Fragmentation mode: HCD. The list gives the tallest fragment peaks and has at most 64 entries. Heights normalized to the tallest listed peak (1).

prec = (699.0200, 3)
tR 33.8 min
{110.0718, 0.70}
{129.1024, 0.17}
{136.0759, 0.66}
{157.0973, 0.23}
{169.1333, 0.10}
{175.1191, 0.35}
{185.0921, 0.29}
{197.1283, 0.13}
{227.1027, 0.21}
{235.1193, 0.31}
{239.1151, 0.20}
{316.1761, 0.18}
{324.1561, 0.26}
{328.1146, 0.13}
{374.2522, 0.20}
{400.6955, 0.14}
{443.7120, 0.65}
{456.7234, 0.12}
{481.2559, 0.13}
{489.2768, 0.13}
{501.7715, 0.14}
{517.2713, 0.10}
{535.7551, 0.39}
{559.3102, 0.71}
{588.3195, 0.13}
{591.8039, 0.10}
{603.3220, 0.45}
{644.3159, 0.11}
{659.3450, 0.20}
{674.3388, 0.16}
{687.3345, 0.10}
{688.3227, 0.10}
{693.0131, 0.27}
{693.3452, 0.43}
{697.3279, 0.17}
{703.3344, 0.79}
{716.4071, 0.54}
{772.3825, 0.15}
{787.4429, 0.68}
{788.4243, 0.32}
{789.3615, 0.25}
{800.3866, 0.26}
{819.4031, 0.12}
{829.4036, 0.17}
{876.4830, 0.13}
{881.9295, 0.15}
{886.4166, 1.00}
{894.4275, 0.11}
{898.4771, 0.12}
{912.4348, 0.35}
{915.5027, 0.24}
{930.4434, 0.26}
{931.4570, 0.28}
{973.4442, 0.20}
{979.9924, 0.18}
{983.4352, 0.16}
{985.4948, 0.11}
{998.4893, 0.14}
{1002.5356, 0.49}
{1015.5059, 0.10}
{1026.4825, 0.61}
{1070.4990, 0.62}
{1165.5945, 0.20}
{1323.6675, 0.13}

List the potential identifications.
HPVFYQGTYSQALNDAKR
How sure: near certain

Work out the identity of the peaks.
[(175.1191, "y1 +R"), (374.2522, "y3 +AK"), (489.2768, "y4 +D"), (603.3220, "y5 +N"), (716.4071, "y6 +L"), (787.4429, "y7 +A"), (915.5027, "y8 +Q"), (1002.5356, "y9 +S"), (501.7715, "y9^2"), (1165.5945, "y10 +Y"), (1323.6675, "y12 +GT"), (235.1193, "b2 +HP"), (481.2559, "b4 +VF"), (644.3159, "b5 +Y"), (772.3825, "b6 +Q"), (829.4036, "b7 +G"), (930.4434, "b8 +T"), (898.4771, "y8-NH3"), (316.1761, "b3-H2O"), (912.4348, "b8-H2O"), (456.7234, "b8-H2O^2"), (693.0131, "prec-H2O^3"), (693.3452, "prec-NH3^3"), (169.1333, "internal-PV-CO"), (197.1283, "internal-PV"), (110.0718, "H immonium"), (136.0759, "Y immonium")]